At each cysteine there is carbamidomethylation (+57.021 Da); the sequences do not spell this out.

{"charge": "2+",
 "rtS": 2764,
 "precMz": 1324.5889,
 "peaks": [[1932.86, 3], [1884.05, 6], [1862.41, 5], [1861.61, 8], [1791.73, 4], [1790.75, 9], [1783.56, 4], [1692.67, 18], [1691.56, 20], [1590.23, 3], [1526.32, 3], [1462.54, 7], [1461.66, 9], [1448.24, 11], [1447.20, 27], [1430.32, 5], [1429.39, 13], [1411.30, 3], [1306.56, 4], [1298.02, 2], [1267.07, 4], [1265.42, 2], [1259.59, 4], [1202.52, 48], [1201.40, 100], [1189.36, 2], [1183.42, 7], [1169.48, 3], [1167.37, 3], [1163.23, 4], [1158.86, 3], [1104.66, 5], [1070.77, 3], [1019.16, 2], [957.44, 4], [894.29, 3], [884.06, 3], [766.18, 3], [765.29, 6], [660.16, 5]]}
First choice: PTVDDTSAAVTEEMPPLEGDDDTSR
Confidence in the match: 90%
Modified residues: none; Intensity explained: 77%; Protein: Heat shock protein HSP 90-alpha (Hsp90aa1, P07901); Protein positions: 704-728; Precursor neutral mass: 2647.163 Da; Order not shown by the fragments: P1-S7, T11-E12, E13-M14, P16-L17, G19-R25
Annotation: {"765.29": "y7", "766.18": "y7 isotope", "894.29": "y8", "957.44": "b10", "1104.66": "y10", "1169.48": "b12-H2O", "1183.42": "y11-H2O", "1201.40": "y11", "1202.52": "y11 isotope", "1267.07": "y24-H2O++", "1429.39": "b14-H2O", "1430.32": "b14-H2O isotope", "1461.66": "y13", "1462.54": "y13 isotope", "1691.56": "y15", "1692.67": "y15 isotope", "1790.75": "y16", "1791.73": "y16 isotope", "1861.61": "y17", "1862.41": "y17 isotope", "1884.05": "b18", "1932.86": "y18"}

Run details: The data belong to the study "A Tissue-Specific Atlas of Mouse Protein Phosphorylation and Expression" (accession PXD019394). The sample originates from Mus musculus. Conditions of this sample: run type: fraction series; material: testis; extract: phosphopeptides, SCX-IMAC enrichment; fraction: 5. Digestion of the proteins employed trypsin. Acquired on LTQ Orbitrap with CID. Fragment masses are of low resolution, good to about 0.5 m/z.